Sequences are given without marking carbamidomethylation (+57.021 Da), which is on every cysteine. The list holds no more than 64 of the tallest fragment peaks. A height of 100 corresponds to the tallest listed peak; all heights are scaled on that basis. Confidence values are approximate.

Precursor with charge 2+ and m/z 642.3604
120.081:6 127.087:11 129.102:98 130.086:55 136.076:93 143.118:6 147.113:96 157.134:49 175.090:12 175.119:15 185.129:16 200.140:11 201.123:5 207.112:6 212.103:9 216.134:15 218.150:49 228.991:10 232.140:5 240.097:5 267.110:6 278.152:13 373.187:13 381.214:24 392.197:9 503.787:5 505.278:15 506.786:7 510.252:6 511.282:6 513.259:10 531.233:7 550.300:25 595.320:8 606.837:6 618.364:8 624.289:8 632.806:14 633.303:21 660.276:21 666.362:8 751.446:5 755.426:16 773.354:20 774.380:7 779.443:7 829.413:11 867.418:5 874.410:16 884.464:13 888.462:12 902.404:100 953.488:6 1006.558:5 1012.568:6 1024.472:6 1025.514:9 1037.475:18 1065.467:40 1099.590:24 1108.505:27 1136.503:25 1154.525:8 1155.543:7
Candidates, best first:
* AISKEHILNMK [99%]
Calculated monoisotopic mass: 1282.7067 Da
Matched intensity: 43%
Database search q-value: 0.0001
Observed mass: 1282.706 Da
Ion assignments:
m/z 129.102: y1-H2O
m/z 130.086: y1-NH3
m/z 147.113: y1
m/z 157.134: a2
m/z 185.129: b2
m/z 278.152: y2
m/z 381.214: b7-H2O^2+
m/z 392.197: y3
m/z 503.787: b9^2+
m/z 505.278: y4
m/z 506.786: y8^2+
m/z 511.282: b5-H2O
m/z 550.300: y9^2+
m/z 606.837: y10^2+
m/z 618.364: y5
m/z 666.362: b6
m/z 751.446: a7
m/z 755.426: y6
m/z 779.443: b7
m/z 884.464: y7
m/z 1006.558: b9
m/z 1012.568: y8
m/z 1099.590: y9
Probably co-isolated: AMGRDEIEYAK, 2+, precursor 641.81. Ions: y2 218.150, y4 510.252, b5 531.233, b6 660.276, b8 902.404, b9 1065.467, b10 1136.503

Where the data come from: Sample conditions: organism: Metallosphaera javensis; material: whole cells; treatment: none (host monoculture). Protease for the digest: trypsin. Acquisition details: instrument Orbitrap Exploris 480, fragmentation HCD.